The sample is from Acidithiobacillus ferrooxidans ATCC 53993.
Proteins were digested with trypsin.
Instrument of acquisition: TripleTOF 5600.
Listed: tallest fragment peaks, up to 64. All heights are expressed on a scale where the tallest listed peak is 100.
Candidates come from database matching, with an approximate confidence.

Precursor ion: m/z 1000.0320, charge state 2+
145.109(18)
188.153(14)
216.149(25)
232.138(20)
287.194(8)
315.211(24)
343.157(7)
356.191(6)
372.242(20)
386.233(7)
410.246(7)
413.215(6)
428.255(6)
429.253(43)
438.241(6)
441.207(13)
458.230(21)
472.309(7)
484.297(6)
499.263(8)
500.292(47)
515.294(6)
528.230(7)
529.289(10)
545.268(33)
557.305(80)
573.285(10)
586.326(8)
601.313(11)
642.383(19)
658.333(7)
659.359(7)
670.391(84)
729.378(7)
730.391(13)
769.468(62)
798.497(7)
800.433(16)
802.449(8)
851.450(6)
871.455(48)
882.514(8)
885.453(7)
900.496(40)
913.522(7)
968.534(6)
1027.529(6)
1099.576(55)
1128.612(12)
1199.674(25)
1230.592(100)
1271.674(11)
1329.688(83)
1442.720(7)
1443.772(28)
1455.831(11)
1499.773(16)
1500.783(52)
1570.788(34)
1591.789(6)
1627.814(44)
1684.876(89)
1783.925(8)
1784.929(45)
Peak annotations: y2 +GR at 232.138, y4 +PE at 458.230, y5 +S at 545.268, y7 +AI at 729.378, y8 +A at 800.433, y9 +A at 871.455, y11 +VE at 1099.576, y12 +M at 1230.592, y13 +V at 1329.688, y15 +GL at 1499.773, y16 +A at 1570.788, y17 +G at 1627.814, y18 +G at 1684.876, y19 +V at 1783.925, b1 +(+144.10)-A at 216.149, b2 +V at 315.211, b3 +G at 372.242, b4 +G at 429.253, b5 +A at 500.292, b6 +G at 557.305, b7 +L at 670.391, b8 +V at 769.468, b9 +M at 900.496, b11 +VE at 1128.612, b12 +A at 1199.674, y4-NH3 at 441.207, y5-NH3 at 528.230, b9-H2O at 882.514, a1 at 188.153, int EAAA at 343.157, tag ion at 145.109
Top candidate: (+144.10)-AVGGAGLVMVEAAAISPEGR
Match probability: 99%
Share of listed intensity explained: 75%
Bond coverage: 15 of 19
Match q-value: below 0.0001
Source protein: NADH:flavin oxidoreductase/NADH oxidase (DN052_14770, A0A2W1KKF6)
Organism: Acidithiobacillus ferrooxidans